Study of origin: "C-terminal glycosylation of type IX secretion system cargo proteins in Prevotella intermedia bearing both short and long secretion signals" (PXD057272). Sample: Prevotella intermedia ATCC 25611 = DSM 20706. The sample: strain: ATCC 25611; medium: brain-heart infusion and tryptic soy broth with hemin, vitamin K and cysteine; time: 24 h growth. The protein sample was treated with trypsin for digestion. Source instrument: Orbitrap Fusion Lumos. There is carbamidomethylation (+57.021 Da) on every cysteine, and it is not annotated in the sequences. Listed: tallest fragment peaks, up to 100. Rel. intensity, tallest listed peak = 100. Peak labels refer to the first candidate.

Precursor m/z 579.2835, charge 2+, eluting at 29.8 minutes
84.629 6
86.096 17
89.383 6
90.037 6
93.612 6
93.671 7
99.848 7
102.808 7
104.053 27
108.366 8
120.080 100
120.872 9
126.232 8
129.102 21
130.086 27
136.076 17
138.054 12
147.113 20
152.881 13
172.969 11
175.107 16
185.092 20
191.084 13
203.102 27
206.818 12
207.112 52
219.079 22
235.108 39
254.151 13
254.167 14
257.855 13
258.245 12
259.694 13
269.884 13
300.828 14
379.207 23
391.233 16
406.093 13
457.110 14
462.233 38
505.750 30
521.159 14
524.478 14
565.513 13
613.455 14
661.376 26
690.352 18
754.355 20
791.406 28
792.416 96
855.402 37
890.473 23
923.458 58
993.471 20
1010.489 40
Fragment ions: F immonium = 120.080, y6+ = 792.416, y7+ = 923.458, a2+ = 207.112, y8+ = 1010.489, b2+ = 235.108, y7++ = 462.233, y8++ = 505.750, y1-NH3+ = 130.086, M immonium = 104.053, y5+ = 661.376, int. SM = 219.079, y1-H2O+ = 129.102, y8-NH3+ = 993.471, y1+ = 147.113, y3+ = 391.233, int. SM-CO = 191.084
Sequences that fit:
1. FSMMNRPFK: 0.99
Modified residues: none
Formula: C52H80N14O12S2
Theoretical neutral mass: 1156.5522 Da
Error: +0.3 ppm
Order taken from the database: N5-R6, P7-F8